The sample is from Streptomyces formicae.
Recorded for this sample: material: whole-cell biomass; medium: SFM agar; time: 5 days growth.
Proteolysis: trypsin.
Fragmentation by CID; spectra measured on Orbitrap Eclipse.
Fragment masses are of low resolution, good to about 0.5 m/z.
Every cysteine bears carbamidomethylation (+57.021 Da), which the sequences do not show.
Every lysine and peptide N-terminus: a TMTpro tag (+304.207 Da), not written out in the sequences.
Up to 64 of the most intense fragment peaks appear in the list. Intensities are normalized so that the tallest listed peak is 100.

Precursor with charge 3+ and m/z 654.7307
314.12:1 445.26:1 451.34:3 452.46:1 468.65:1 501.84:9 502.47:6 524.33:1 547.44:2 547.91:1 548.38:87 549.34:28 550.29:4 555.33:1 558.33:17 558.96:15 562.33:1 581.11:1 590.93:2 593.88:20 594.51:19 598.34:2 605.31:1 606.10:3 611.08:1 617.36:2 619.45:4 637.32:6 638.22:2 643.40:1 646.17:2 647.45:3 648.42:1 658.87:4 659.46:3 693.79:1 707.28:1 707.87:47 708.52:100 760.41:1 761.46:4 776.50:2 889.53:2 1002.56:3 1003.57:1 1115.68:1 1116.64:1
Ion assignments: 451.34 y1, 501.84 b6++, 548.38 y2, 549.34 y2 iso1, 558.33 b7++, 593.88 b8++, 647.45 y3, 648.42 y3 iso1, 658.87 b9++, 707.87 b10++, 761.46 b4, 1002.56 b6, 1003.57 b6 iso1, 1115.68 b7
Rank 1: DVLEQLLAEVPK
Confidence in the match: very high
Modifications: only the fixed ones
Chemical formula: C77[13C]14H154N16[15N]4O26
Error: +0.4 ppm
Cleavages seen: 7 of 11
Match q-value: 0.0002
Species: Streptomyces formicae
Observed mass: 1961.170 Da